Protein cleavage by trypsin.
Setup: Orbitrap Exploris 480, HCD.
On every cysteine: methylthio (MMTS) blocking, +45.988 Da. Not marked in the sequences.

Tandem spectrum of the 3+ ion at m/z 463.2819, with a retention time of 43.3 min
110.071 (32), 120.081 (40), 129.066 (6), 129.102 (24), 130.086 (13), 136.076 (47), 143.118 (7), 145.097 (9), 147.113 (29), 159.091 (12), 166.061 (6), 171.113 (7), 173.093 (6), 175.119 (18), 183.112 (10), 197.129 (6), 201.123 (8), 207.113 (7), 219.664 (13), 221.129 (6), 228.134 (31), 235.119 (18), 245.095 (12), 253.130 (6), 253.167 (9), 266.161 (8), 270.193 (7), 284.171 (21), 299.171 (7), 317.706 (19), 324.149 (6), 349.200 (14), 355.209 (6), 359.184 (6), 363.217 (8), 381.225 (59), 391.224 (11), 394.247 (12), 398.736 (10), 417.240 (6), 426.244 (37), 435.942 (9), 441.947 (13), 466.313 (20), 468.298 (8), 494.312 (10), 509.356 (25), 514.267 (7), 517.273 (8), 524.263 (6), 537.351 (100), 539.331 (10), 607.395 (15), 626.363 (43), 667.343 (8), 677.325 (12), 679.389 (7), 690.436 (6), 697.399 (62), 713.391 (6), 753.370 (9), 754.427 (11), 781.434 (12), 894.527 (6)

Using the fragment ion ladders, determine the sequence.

Precursor m/z 463.2819, charge 3+, neutral mass 1386.824 Da.

In the y series, reading runs from the C-terminus and begins at water plus a proton (19.018):
y1 147.113: +128.095 = K
y2 284.171: +137.058 = H
y3 381.225: +97.054 = P
y4 494.312: +113.087 = L/I
y5 607.395: +113.083 = L/I
y6 754.427: +147.032 = M(+15.99)
What is left from the last y ion to MH+: 633.40 = an open gap

We read the b series from the N-terminus, starting from a proton (1.007):
b2 270.193: +269.186 = a gap, perhaps L/I + R
b4 466.313: +196.120 = a gap, perhaps P + V
b5 537.351: +71.038 = A
b7 781.434: +244.083 = a gap, perhaps D + E, or M(+15.99) + P
b8 894.527: +113.093 = L/I

Joining the ladders at b 537.351 and y 754.427: 97.06 = P

Partial sequence: [gap 269.186][gap 196.120]APM(+15.99)LLPHK. Mass does not tell L from I, so L stands for either.

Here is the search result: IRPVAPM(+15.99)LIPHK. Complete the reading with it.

Gap 269.186 -> IR (269.185)
Gap 196.120 -> PV (196.121)
The whole peptide comes to 1386.817 Da, against 1386.824 measured.

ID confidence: 99%
Ion assignments:
147.113	y1+
284.171	y2+
381.225	y3+
494.312	y4+
607.395	y5+
754.427	y6+
426.244	y7++
270.193	b2+
466.313	b4+
537.351	b5+
317.706	b6++
781.434	b7+
391.224	b7++
894.527	b8+
129.102	y1-H2O+
130.086	y1-NH3+
266.161	y2-H2O+
363.217	y3-H2O+
394.247	y7-CH4SO++
253.167	b2-NH3+
175.119	b3-H2O++
509.356	a5+
441.947	p-CH4SO+++
143.118	internal VA-CO
171.113	internal VA
197.129	internal PV
235.119	internal PH
245.095	internal PM(+15.99)
110.071	immonium H